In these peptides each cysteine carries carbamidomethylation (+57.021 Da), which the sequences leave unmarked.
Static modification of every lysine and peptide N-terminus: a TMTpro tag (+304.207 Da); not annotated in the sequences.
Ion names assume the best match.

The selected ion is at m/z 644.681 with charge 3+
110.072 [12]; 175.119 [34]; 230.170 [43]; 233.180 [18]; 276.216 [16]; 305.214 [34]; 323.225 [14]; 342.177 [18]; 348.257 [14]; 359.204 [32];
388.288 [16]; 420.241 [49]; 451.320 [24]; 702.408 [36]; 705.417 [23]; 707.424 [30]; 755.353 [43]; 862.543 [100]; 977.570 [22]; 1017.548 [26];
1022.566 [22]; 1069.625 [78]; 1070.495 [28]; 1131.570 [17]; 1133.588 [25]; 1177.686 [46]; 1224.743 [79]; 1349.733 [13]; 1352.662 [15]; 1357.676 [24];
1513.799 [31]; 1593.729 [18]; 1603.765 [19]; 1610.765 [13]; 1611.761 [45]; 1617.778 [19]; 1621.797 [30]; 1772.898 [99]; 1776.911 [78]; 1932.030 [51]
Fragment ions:
ion	m/z
y1 +R	175.12
y3 +PS	359.20
y5 +AK	862.54
y6 +D	977.57
y8 +TV	1177.69
y10 +GD	1349.73
b1 +D	420.24
b4 +YGD	755.35
b7 +TVD	1070.50
y3-NH3	342.18
p	1932.03
intact tag	305.21
Putative IDs:
1. DYGDTVDAKPSR	high
Calculated mass: 1931.0246 Da
Matched intensity: 35%
Cleavages seen: 7 of 11
Source protein: Caspase-7 (CASP7, A0A9F2RAK4)

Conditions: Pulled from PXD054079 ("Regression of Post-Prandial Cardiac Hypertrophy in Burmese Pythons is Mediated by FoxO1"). The sample derives from Python bivittatus. Sample details: material: heart ventricle tissue; mixed: pooled feeding timepoints (TMT multiplex). For digestion, trypsin was used. The spectra were recorded on Q Exactive HF-X. Note that fragments of known charge are reported as if singly charged.